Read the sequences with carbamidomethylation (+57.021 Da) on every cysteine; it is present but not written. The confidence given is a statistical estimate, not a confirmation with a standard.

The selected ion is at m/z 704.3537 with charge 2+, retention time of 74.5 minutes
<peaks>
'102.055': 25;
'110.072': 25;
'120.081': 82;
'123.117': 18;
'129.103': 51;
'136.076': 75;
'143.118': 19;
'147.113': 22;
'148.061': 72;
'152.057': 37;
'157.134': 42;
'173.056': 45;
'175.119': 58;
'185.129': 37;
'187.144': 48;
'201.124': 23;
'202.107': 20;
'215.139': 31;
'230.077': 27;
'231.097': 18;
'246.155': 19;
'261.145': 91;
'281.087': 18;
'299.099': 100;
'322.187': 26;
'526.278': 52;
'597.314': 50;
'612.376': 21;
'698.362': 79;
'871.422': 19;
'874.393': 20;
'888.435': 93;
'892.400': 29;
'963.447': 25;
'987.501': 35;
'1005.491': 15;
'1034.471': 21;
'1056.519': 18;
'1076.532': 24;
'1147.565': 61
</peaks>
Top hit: EEGGYKDIIAAIE
Match probability: 85%
Also possible: other - 15%
Modified residues: none | Mass error: -0.1 ppm | Share of listed intensity explained: 27% | Backbone bonds with an ion: 5 of 12 | Protein: Glutamine synthetase (Esi_0188_0004, D7FPA6) | Taxon: Ectocarpus siliculosus | Specificity: one end was not made by the enzyme | Residues the ladder does not order: E1-I8
Assigned peaks:
<peaks>
'102.055': 25 a1;
'110.072': 25 unknown;
'120.081': 82 unknown;
'123.117': 18 unknown;
'129.103': 51 unknown;
'136.076': 75 imm. Y;
'143.118': 19 unknown;
'147.113': 22 unknown;
'148.061': 72 y1;
'152.057': 37 unknown;
'157.134': 42 unknown;
'173.056': 45 unknown;
'175.119': 58 unknown;
'185.129': 37 unknown;
'187.144': 48 unknown;
'201.124': 23 unknown;
'202.107': 20 unknown;
'215.139': 31 unknown;
'230.077': 27 unknown;
'231.097': 18 a2;
'246.155': 19 unknown;
'261.145': 91 y2;
'281.087': 18 unknown;
'299.099': 100 unknown;
'322.187': 26 unknown;
'526.278': 52 unknown;
'597.314': 50 unknown;
'612.376': 21 unknown;
'698.362': 79 unknown;
'871.422': 19 unknown;
'874.393': 20 b8-18;
'888.435': 93 unknown;
'892.400': 29 b8;
'963.447': 25 unknown;
'987.501': 35 unknown;
'1005.491': 15 b9;
'1034.471': 21 unknown;
'1056.519': 18 unknown;
'1076.532': 24 b10;
'1147.565': 61 b11
</peaks>

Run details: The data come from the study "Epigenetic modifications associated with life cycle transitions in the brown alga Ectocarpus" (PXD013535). The sample derives from Ectocarpus siliculosus. The sample: strain: Ec32; material: histones from isolated nuclei; extract: acid-extracted histones, SDS-PAGE gel band, protease digest. Protease used: trypsin. Which instrument and fragmentation? Q Exactive HF-X and HCD.